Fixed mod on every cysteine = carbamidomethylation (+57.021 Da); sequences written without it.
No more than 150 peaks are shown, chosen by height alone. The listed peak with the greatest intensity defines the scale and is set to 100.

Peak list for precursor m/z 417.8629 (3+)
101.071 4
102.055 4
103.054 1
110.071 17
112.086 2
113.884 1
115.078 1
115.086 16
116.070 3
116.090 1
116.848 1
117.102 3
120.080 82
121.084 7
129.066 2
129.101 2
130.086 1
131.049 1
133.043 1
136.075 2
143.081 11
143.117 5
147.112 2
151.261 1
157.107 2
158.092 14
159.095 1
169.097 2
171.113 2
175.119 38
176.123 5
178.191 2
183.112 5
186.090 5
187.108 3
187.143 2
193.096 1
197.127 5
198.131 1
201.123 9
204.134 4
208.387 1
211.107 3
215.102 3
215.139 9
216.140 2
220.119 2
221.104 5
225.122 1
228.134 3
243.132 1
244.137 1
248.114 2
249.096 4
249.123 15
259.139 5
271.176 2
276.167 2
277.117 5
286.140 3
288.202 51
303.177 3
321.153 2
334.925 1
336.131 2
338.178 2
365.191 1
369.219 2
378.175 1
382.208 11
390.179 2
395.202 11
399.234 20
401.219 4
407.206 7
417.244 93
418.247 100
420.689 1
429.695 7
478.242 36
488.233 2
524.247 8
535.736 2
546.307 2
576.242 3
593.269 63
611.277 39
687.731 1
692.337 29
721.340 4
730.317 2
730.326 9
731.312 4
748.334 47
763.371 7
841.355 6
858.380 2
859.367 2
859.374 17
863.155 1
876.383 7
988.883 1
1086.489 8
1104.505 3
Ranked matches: {"FEVQHSEGYR": "near certain"}
PTMs: none
Elemental formula: C55H78N16O18
Observed mass: 1250.567 Da
Order taken from the database: none
Peak identities: 101.071: immonium Q, 102.055: immonium E, 110.071: immonium H, 112.086: immonium R-NH3, 120.080: immonium F, 121.084: immonium F iso1, 136.075: immonium Y, 157.107: y1-H2O, 158.092: y1-NH3, 159.095: y1-NH3 iso1, 175.119: y1, 176.123: y1 iso1, 228.134: VQ internal, 249.123: a2, 277.117: b2, 321.153: b5++, 338.178: y2, 365.191: VQH internal, 378.175: y3-NH3, 395.202: y3, 429.695: y7-H2O++, 488.233: y8++, 524.247: y4, 593.269: y5-H2O, 611.277: y5, 730.326: y6-H2O, 731.312: y6-NH3, 748.334: y6, 858.380: y7-H2O, 859.367: y7-NH3, 876.383: y7, 1086.489: y9-H2O, 1104.505: y9

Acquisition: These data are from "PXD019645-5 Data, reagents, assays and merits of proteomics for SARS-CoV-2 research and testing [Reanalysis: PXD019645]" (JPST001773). Proteolysis was carried out with trypsin. The measurements were made on Orbitrap Fusion Lumos.